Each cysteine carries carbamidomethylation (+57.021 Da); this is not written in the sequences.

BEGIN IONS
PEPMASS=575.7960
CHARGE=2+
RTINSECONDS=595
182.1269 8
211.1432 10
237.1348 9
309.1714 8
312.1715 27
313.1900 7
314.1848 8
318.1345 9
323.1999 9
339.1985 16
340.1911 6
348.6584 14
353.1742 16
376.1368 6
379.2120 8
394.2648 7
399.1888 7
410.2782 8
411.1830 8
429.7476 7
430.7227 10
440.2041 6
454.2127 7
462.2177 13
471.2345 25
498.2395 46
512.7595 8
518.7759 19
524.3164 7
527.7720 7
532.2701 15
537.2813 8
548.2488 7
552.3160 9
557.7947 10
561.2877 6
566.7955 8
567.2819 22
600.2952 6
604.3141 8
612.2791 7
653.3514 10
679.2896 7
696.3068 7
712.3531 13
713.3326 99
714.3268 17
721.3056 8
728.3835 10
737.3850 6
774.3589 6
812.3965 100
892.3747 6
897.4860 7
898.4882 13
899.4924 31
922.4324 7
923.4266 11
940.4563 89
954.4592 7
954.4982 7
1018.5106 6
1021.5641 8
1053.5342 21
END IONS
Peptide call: PLQVNTADHR
Confidence in the match: high
Mods: none
Formula: C48H79N17O16
Monoisotopic mass: 1149.5891 Da
Backbone bonds with an ion: 6 of 9
Organism: Homo sapiens
Fragment annotation: 211.1432 b(2) | 339.1985 b(3) | 348.6584 y(6)-NH3++ | 462.2177 y(8)-NH3++ | 498.2395 y(4) | 524.3164 a(5) | 552.3160 b(5) | 566.7955 p-H2O++ | 567.2819 p-NH3++ | 653.3514 b(6) | 696.3068 y(6)-NH3 | 713.3326 y(6) | 812.3965 y(7) | 922.4324 y(8)-H2O | 923.4266 y(8)-NH3 | 940.4563 y(8) | 1053.5342 y(9)

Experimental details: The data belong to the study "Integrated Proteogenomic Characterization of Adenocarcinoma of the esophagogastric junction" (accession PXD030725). The sample comes from Homo sapiens. The sample: material: esophagogastric junction tissue. Digestion enzyme: trypsin. Run on autoflex.